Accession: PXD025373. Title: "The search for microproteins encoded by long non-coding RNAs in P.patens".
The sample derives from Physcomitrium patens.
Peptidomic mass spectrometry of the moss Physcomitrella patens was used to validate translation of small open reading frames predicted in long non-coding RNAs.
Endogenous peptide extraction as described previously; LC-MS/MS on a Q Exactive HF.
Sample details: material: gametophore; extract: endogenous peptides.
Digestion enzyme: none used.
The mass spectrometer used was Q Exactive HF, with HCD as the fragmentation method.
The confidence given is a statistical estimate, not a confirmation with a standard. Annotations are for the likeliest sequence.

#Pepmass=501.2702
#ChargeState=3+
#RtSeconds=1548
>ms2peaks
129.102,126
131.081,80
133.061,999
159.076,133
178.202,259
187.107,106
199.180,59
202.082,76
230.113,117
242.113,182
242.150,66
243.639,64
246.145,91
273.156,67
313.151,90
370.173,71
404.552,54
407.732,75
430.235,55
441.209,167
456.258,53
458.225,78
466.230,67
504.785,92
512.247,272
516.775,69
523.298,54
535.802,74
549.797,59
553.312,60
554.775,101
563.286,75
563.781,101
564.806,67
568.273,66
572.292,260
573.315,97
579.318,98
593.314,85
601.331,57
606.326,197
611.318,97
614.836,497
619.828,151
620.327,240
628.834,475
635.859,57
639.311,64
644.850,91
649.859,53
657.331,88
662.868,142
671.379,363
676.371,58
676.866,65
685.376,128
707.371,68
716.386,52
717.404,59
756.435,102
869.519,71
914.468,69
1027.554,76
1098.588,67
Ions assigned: 131.08 is a2+, 133.06 is y1+, 159.08 is b2+, 246.15 is y2+, 563.29 is b10-H2O++, 563.78 is b10-NH3++, 572.29 is b10++, 619.83 is b11-H2O++, 628.83 is b11++, 657.33 is b6+, 676.37 is b12-H2O++, 676.87 is b12-NH3++, 685.38 is b12++, 707.37 is y12-NH3++, 914.47 is b8+
Likeliest peptide: ASDNLRKETQLIN, 99%
Modified residues: none | Molecular formula: C62H108N20O23 | Calculated mass: 1500.7896 Da | Backbone bonds with an ion: 6 of 12 | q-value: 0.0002 | Taxon: Physcomitrium patens